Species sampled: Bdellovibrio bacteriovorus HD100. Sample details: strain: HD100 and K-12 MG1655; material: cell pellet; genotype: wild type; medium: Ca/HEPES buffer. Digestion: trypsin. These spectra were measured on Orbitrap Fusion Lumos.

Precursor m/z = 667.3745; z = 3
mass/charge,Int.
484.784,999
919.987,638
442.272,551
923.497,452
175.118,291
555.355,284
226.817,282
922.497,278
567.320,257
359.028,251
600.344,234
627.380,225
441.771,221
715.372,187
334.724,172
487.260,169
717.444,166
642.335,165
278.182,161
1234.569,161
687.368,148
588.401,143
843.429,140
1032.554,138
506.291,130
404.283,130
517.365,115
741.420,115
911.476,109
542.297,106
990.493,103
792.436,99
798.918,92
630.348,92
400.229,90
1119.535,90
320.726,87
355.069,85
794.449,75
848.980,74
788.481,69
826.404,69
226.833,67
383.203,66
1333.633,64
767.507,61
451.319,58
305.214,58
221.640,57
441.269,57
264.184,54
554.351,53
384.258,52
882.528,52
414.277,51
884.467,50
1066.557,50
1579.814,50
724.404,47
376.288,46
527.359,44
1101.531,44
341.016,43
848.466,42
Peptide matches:
* [TMTpro]-VLAEAEDARNPLLER (0.99)
Elemental formula: C80[13C]7H147N23[15N]2O28
Calculated mass: 1999.1023 Da
Precursor error: -0.3 ppm
Matched intensity: 35%
Bond coverage: 12 of 14
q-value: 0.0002
Protein match: Polyphosphate kinase (ppk, Q6MP55)
Position in protein: 48-62
Precursor neutral mass: 1999.102 Da
Order taken from the database: A8-R9, P11-L12
Explained peaks: 175.118 y_1, 627.380 y_5, 741.420 y_6, 484.784 y_8^2, 542.297 y_9^2, 642.335 y_11^2, 798.918 y_14^2, 404.283 b_1, 517.365 b_2, 588.401 b_3, 717.444 b_4, 788.481 b_5, 1032.554 b_7, 630.348 b_9^2, 687.368 b_10^2, 792.436 b_12^2, 848.980 b_13^2, 1066.557 y_9-NH3, 1579.814 y_14-NH3, 376.288 a_1, 305.214 cleaved tag
Likely co-fragmented peptide: [TMTpro]-HILVDEFQDISPQR (3+), giving 400.229 y_3, 487.260 y_4, 555.355 b_2, 600.344 y_5, 715.372 y_6, 767.507 b_4, 843.429 y_7, 882.528 b_5, 990.493 y_8, 1119.535 y_9, 1234.569 y_10, 1333.633 y_11